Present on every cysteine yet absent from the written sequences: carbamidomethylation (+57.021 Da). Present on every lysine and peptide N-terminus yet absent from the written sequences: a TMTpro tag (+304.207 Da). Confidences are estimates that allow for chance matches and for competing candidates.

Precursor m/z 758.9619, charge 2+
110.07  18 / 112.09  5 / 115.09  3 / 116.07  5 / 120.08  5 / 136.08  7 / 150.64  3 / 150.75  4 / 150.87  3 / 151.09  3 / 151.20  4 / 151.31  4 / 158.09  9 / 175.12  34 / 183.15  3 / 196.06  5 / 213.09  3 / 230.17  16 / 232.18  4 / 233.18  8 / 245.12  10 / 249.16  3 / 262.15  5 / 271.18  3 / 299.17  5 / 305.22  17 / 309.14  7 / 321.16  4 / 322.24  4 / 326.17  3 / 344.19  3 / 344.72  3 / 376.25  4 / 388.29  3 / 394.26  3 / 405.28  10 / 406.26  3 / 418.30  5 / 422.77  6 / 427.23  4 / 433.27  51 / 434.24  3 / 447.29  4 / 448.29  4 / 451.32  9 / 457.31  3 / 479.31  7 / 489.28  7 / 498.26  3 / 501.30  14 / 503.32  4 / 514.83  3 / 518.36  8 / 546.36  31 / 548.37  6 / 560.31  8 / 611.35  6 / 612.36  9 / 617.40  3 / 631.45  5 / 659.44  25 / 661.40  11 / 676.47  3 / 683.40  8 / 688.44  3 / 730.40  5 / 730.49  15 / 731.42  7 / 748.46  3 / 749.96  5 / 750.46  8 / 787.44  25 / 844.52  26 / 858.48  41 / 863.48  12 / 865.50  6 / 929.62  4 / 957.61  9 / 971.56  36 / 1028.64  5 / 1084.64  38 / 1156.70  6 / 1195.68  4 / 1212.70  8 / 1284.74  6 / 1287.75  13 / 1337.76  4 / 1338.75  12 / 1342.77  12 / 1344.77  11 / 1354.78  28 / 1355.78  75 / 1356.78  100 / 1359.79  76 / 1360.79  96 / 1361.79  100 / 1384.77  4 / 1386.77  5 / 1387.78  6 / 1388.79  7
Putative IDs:
#1 QLLAGGIAGAVSR	secure, 99%
PTMs: only the fixed ones; Calculated monoisotopic mass: 1515.9058 Da; Error: +2.3 ppm; Explained intensity: 34%; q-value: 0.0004; Observed mass: 1515.909 Da; Stretches of unproven order: G9-A10
What each peak is:
mz,ion
112.09,Imm-R-17
158.09,y1-17
175.12,y1
245.12,y2-17
262.15,y2
299.17,int LAGG
305.22,whole tag
344.19,y3-17
405.28,a1
433.27,b1
489.28,y5
518.36,a2
546.36,b2
560.31,y6
631.45,a3
659.44,b3
730.49,b4
749.96,precursor-18(2+)
750.46,precursor-18(2+) 13C
787.44,y9
844.52,b6
858.48,y10
957.61,b7
971.56,y11
1028.64,b8
1084.64,y12
1156.70,b10

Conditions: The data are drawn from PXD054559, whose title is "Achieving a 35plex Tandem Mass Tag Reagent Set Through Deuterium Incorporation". The material is from Homo sapiens. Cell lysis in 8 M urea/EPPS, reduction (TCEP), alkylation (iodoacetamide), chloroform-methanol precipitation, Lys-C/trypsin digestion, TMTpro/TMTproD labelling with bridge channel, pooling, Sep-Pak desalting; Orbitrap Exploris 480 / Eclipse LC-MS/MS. Experimental condition: material: cells. Proteins were subjected to digestion with trypsin. Fragmentation mode: HCD.